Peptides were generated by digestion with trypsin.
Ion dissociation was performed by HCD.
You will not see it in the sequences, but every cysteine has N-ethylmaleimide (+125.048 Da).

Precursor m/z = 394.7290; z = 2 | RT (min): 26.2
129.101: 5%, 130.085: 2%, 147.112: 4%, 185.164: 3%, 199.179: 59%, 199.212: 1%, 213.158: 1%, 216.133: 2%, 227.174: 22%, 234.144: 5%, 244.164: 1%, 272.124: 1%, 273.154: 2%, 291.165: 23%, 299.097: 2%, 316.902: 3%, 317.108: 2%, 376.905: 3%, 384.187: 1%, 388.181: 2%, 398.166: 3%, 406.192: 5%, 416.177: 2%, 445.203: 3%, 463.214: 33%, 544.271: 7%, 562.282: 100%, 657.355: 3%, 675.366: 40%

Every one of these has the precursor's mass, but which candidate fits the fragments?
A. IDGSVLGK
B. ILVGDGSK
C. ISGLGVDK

B (ILVGDGSK).

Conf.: 99%
Explained peaks: [(129.101, "y1-H2O"), (130.085, "y1-NH3"), (147.112, "y1"), (185.164, "internal-LV-CO"), (199.179, "a2"), (213.158, "internal-LV"), (216.133, "y2-H2O"), (227.174, "b2"), (234.144, "y2"), (272.124, "internal-VGD"), (273.154, "y3-H2O"), (291.165, "y3"), (317.108, "internal-GDGS"), (388.181, "y4-H2O"), (406.192, "y4"), (445.203, "y5-H2O"), (463.214, "y5"), (544.271, "y6-H2O"), (562.282, "y6"), (657.355, "y7-H2O"), (675.366, "y7")]